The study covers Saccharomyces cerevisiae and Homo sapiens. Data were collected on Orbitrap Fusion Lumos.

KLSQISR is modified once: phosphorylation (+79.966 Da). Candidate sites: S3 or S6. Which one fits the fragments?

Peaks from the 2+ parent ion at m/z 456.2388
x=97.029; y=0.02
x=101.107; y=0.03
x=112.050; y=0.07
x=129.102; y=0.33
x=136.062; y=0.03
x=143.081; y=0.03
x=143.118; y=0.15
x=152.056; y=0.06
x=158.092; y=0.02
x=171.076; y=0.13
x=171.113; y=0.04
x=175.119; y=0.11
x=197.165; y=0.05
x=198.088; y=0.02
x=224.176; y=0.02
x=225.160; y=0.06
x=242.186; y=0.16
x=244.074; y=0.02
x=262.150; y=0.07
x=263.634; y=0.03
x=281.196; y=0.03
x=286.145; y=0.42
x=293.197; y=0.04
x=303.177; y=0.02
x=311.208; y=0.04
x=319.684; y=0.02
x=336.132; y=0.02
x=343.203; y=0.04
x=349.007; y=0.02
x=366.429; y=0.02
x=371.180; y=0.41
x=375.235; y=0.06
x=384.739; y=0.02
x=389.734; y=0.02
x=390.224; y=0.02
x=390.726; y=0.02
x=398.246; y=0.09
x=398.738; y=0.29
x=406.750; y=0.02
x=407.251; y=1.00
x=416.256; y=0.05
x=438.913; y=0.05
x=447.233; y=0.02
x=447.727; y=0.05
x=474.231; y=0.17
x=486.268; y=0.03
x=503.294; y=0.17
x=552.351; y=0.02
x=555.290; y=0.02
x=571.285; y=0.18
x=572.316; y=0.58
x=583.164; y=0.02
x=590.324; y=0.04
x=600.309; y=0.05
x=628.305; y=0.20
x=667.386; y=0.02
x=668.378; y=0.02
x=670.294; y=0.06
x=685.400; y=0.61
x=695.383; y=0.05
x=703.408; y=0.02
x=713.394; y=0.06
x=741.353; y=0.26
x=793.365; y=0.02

S3 bears the modification, and the peptide is KLS(+79.97)QISR. Fits S3, not S6: y(2) at 262.150, y(3) at 375.235 and y(4) at 503.294.

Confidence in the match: 99%
Peak labels: 175.119 is y(1), 262.150 is y(2), 375.235 is y(3), 503.294 is y(4), 670.294 is y(5), 242.186 is b(2), 158.092 is y(1)-NH3, 486.268 is y(4)-NH3, 572.316 is y(5)-H3PO4, 685.400 is y(6)-H3PO4, 343.203 is y(6)-H3PO4 2+, 224.176 is b(2)-H2O, 225.160 is b(2)-NH3, 311.208 is b(3)-H3PO4, 552.351 is b(5)-H3PO4, 101.107 is a(1), 407.251 is p-H3PO4 2+, 447.233 is p-H2O 2+, 447.727 is p-NH3 2+